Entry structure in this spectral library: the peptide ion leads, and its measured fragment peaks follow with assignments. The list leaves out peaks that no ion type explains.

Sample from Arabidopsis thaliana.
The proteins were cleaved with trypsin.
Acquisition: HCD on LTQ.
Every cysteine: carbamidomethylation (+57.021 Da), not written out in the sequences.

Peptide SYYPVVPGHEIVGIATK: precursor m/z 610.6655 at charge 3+
110.072 ; intensité 6 <immonium H> / 129.102 ; intensité 6 <y1-18> / 130.086 ; intensité 4 <y1-17> / 136.075 ; intensité 99 <immonium Y> / 147.112 ; intensité 10 <y1>
169.133 ; intensité 28 <int. PV-28> / 197.128 ; intensité 71 <int. PV> / 223.107 ; intensité 100 <a2> / 233.127 ; intensité 5 <int. YP-28> / 242.150 ; intensité 3 <int. GIA>
248.160 ; intensité 8 <y2> / 251.102 ; intensité 48 <b2> / 261.122 ; intensité 6 <int. YP> / 292.139 ; intensité 2 <int. PGH> / 296.196 ; intensité 25 <int. PVV>
319.198 ; intensité 8 <y3> / 360.191 ; intensité 9 <int. YPV> / 414.165 ; intensité 3 <b3> / 421.183 ; intensité 4 <int. PGHE> / 459.259 ; intensité 5 <int. YPVV>
472.945 ; intensité 19 <y14^3> / 484.280 ; intensité 8 <y9^2> / 489.303 ; intensité 7 <y5> / 512.792 ; intensité 3 <y10^2> / 527.299 ; intensité 3 <y15^3>
534.265 ; intensité 5 <int. PGHEI> / 552.315 ; intensité 5 <y11-18^2> / 561.318 ; intensité 48 <y11^2> / 588.370 ; intensité 7 <y6> / 633.332 ; intensité 5 <int. PGHEIV>
701.457 ; intensité 6 <y7> / 708.913 ; intensité 14 <y14^2> / 790.444 ; intensité 3 <y15^2> / 790.945 ; intensité 4 <y15^2 isotope> / 830.499 ; intensité 6 <y8>
1024.574 ; intensité 4 <y10> / 1121.628 ; intensité 37 <y11> / 1220.695 ; intensité 3 <y12>
How sure: 99%

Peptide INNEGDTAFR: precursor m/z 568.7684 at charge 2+
120.081 ; intensité 40 <immonium F> / 158.092 ; intensité 19 <y1-17> / 175.119 ; intensité 100 <y1> / 211.108 ; intensité 20 <b2-17> / 228.134 ; intensité 51 <b2>
322.189 ; intensité 17 <y2> / 494.272 ; intensité 41 <y4> / 666.319 ; intensité 73 <y6> / 795.362 ; intensité 28 <y7> / 909.406 ; intensité 57 <y8>
1006.414 ; intensité 15 <y9-17> / 1023.454 ; intensité 31 <y9>
How sure: 99%

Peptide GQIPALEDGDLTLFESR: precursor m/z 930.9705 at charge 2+
101.071 ; intensité 3 <immonium Q> / 120.081 ; intensité 4 <immonium F> / 141.102 ; intensité 10 <int. PA-28> / 158.092 ; intensité 2 <a2> / 169.061 ; intensité 16 <b2-17>
169.097 ; intensité 27 <int. PA> / 175.119 ; intensité 6 <y1> / 183.149 ; intensité 2 <int. IP-28> / 186.087 ; intensité 100 <b2> / 211.144 ; intensité 3 <int. IP>
215.139 ; intensité 2 <int. LT> / 243.134 ; intensité 3 <int. LE> / 262.151 ; intensité 12 <y2> / 282.181 ; intensité 16 <int. IPA> / 299.171 ; intensité 13 <b3>
391.193 ; intensité 7 <y3> / 411.224 ; intensité 10 <int. PALE> / 467.261 ; intensité 5 <b5> / 526.249 ; intensité 9 <int. PALED> / 538.262 ; intensité 9 <y4>
580.346 ; intensité 3 <b6> / 651.346 ; intensité 6 <y5> / 752.392 ; intensité 9 <y6> / 772.885 ; intensité 3 <y14-18^2> / 773.378 ; intensité 4 <y14-17^2>
781.887 ; intensité 40 <y14^2> / 838.427 ; intensité 4 <y15^2> / 865.476 ; intensité 9 <y7> / 980.506 ; intensité 3 <y8> / 1037.526 ; intensité 16 <y9>
1152.552 ; intensité 16 <y10> / 1263.593 ; intensité 2 <y11-18> / 1281.594 ; intensité 17 <y11> / 1394.678 ; intensité 10 <y12> / 1465.718 ; intensité 6 <y13>
1562.769 ; intensité 28 <y14>
How sure: 99%

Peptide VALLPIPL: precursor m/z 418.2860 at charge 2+
143.118 ; intensité 5 <a2> / 171.112 ; intensité 12 <b2> / 185.128 ; intensité 1 <int. AL> / 199.180 ; intensité 1 <int. LL-28> / 211.144 ; intensité 10 <y2-18>
227.175 ; intensité 2 <int. LL> / 229.154 ; intensité 100 <y2> / 284.196 ; intensité 27 <b3> / 298.211 ; intensité 2 <int. ALL> / 324.227 ; intensité 4 <y3-18>
369.286 ; intensité 4 <a4> / 395.262 ; intensité 2 <int. ALLP> / 397.280 ; intensité 6 <b4> / 466.339 ; intensité 5 <a5> / 494.332 ; intensité 9 <b5>
How sure: 95%

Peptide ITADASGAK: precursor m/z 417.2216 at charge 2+
129.102 ; intensité 81 <y1-18> / 130.086 ; intensité 58 <y1-17> / 147.112 ; intensité 100 <y1> / 187.143 ; intensité 83 <a2> / 197.128 ; intensité 24 <b2-18>
201.122 ; intensité 27 <y2-17> / 215.138 ; intensité 54 <b2> / 218.148 ; intensité 28 <y2> / 275.170 ; intensité 17 <y3> / 287.134 ; intensité 12 <int. ASGA>
362.201 ; intensité 14 <y4> / 433.238 ; intensité 30 <y5> / 548.264 ; intensité 27 <y6> / 619.301 ; intensité 68 <y7> / 720.349 ; intensité 59 <y8>
How sure: 99%